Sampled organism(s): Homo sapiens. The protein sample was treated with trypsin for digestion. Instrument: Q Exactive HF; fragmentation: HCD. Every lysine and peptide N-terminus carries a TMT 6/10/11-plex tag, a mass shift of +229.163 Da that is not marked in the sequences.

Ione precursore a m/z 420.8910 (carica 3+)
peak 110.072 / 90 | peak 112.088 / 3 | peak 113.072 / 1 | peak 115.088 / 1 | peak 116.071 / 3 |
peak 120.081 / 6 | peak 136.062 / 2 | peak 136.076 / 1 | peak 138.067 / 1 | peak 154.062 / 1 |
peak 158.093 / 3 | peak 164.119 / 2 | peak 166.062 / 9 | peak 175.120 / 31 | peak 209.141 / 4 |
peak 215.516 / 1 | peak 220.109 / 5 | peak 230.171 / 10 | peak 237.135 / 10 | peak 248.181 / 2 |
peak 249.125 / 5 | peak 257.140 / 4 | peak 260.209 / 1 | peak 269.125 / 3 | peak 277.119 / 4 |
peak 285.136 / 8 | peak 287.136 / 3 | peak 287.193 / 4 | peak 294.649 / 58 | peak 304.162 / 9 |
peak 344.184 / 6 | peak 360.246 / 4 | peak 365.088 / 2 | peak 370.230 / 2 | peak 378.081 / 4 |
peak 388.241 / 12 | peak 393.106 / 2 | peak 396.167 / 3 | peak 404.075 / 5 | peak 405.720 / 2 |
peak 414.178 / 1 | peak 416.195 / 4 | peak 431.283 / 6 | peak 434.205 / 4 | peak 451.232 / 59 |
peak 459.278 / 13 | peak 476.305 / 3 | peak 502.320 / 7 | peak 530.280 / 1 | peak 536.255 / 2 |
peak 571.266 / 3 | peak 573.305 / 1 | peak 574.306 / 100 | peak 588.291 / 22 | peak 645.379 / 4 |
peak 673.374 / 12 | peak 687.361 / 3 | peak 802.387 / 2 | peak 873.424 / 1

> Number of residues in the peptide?
Residue count: 9.

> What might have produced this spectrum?
GTADVHFER
Estimated confidence: 99%
Other candidates: -

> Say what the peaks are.
110.072 [imm(H)]; 112.088 [imm(R-NH3)]; 120.081 [imm(F)]; 158.093 [y(1)-NH3]; 175.120 [y(1)]; 209.141 [internal VH-CO]; 230.171 [whole tag]; 237.135 [internal VH]; 249.125 [internal FE-CO]; 257.140 [internal HF-CO]; 277.119 [internal FE]; 285.136 [internal HF]; 287.136 [y(2)-NH3]; 287.193 [b(1)]; 294.649 [y(4)++]; 304.162 [y(2)]; 344.184 [y(5)++]; 360.246 [a(2)]; 370.230 [b(2)-H2O]; 388.241 [b(2)]; 396.167 [internal HFE-H2O]; 405.720 [b(6)++]; 414.178 [internal HFE]; 431.283 [a(3)]; 434.205 [y(3)-NH3]; 451.232 [y(3)]; 459.278 [b(3)]; 571.266 [y(4)-NH3]; 574.306 [b(4)]; 588.291 [y(4)]; 645.379 [a(5)]; 673.374 [b(5)]; 687.361 [y(5)]; 802.387 [y(6)]; 873.424 [y(7)]

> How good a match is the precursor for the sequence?
Theoretical m/z 420.8893; mass error +4.0 ppm.

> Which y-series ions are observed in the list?
y1, y2, y3, y4, y5, y6 and y7.